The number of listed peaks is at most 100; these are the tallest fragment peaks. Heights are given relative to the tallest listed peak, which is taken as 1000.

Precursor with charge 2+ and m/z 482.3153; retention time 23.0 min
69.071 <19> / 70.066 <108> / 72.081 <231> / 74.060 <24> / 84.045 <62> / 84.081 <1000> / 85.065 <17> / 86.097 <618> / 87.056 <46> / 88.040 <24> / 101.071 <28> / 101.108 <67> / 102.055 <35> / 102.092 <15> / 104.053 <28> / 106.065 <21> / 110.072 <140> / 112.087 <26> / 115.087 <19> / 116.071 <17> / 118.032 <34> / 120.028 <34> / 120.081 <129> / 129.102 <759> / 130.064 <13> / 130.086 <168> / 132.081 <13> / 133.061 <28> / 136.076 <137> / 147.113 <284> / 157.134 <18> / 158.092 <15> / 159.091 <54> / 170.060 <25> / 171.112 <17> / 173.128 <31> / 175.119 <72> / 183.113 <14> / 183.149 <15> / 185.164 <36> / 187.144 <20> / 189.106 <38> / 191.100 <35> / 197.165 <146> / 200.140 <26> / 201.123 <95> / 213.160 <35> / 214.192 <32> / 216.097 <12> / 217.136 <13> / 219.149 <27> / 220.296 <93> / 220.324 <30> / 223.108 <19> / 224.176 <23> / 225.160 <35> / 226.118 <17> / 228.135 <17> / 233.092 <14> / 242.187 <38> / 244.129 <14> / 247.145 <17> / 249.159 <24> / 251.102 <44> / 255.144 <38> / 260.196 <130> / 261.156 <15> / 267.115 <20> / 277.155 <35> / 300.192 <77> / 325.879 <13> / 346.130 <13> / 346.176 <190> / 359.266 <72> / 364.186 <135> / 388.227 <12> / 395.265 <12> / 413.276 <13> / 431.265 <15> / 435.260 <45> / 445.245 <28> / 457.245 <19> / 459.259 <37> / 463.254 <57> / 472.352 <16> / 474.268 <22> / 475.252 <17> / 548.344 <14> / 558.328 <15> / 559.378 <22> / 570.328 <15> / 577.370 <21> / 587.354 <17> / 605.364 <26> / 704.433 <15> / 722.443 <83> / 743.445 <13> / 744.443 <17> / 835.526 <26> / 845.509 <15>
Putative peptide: KIYSIVLK [99%]
Modified residues: none; Calculated mass: 962.6165 Da; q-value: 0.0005; Protein: Rhoptry neck protein 3 (PF3D7_1252100, Q8I4R5); Stretches of unproven order: none
Ion assignments:
147.113 y1+
260.196 y2+
359.266 y3+
472.352 y4+
559.378 y5+
722.443 y6+
835.526 y7+
242.187 b2+
605.364 b5+
704.433 b6+
129.102 y1-H2O+
130.086 y1-NH3+
224.176 b2-H2O+
225.160 b2-NH3+
388.227 b3-NH3+
474.268 b4-H2O+
475.252 b4-NH3+
587.354 b5-H2O+
101.108 a1+
214.192 a2+
577.370 a5+
300.192 int(SIV)
346.176 int(IYS-H2O)
364.186 int(IYS)
413.276 int(SIVL)
463.254 int(YSIV)
72.081 immonium V
84.081 immonium K-NH3
86.097 immonium L/I
136.076 immonium Y

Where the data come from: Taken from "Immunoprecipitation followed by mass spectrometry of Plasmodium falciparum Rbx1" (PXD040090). The sample comes from Plasmodium falciparum 3D7. The sample: genotype: episomal PfRbx1-myc expression; treatment: Myc-Trap immunoprecipitation; extract: anti-Myc immunoprecipitate eluate. Cleaved with trypsin. Mass spectrometer: Q Exactive HF. Fragmentation method: HCD.